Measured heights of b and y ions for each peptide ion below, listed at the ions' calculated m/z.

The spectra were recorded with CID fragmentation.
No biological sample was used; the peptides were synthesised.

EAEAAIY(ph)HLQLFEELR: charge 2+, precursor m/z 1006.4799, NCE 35
288.203  4 y2
330.130  2 b3
401.167  1 b4
417.246  10 y3
472.204  4 b5
524.295  3 y8++
539.734  4 b9++
546.288  26 y4
585.288  5 b6
592.825  4 y9++
603.763  9 b10++
660.305  5 b11++
693.357  52 y5
714.340  19 y10++
733.839  4 b12++
770.882  29 y11++
798.361  4 b13++
806.441  100 y6
828.318  10 b7
841.919  66 y13++
862.882  64 b14++
906.440  13 y14++
919.424  25 b15++
934.499  63 y7
941.959  18 y15++
965.376  27 b8
1047.583  35 y8
1078.460  17 b9
1184.642  59 y9
1206.519  16 b10
1319.603  13 b11
1427.672  68 y10
1466.672  16 b12
1540.756  14 y11
1595.714  5 b13
1611.793  10 y12
1682.830  3 y13
1724.757  3 b14
1837.841  9 b15
1882.910  1 y15

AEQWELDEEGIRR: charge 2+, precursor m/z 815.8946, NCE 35
329.146  8 b3
380.209  10 y6++
437.723  3 y7++
444.304  8 y3
494.265  10 y8++
501.326  17 y4
515.225  8 b4
558.786  5 y9++
630.368  21 y5
644.267  18 b5
651.826  10 y10++
715.855  39 y11++
728.839  2 b12++
757.352  12 b6
759.411  100 y6
780.376  12 y12++
872.378  15 b7
874.438  6 y7
987.522  6 y8
1001.421  5 b8
1116.564  3 y9
1130.464  5 b9
1187.485  2 b10
1302.644  1 y10
1456.670  19 b12

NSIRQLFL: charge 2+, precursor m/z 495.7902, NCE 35
202.082  4 b2
279.170  48 y2
315.166  11 b3
356.709  9 b6++
392.254  2 y3
430.243  100 b7++
438.769  6 y7++
471.267  6 b4
520.313  3 y4
599.326  6 b5
676.414  26 y5
712.410  72 b6
789.498  13 y6
859.478  25 b7

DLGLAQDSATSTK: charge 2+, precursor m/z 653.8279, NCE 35
229.118  11 b2
248.160  2 y2
286.140  31 b3
335.193  8 y3
399.224  20 b4
436.240  11 y4
454.720  5 y9++
470.261  21 b5
507.277  5 y5
511.262  5 y10++
539.772  33 y11++
594.309  11 y6
596.314  4 y12++
598.320  10 b6
709.336  27 y7
713.346  6 b7
800.378  3 b8
837.395  49 y8
871.416  5 b9
908.432  100 y9
972.463  7 b10
1021.516  6 y10
1059.495  2 b11
1078.537  20 y11
1160.543  2 b12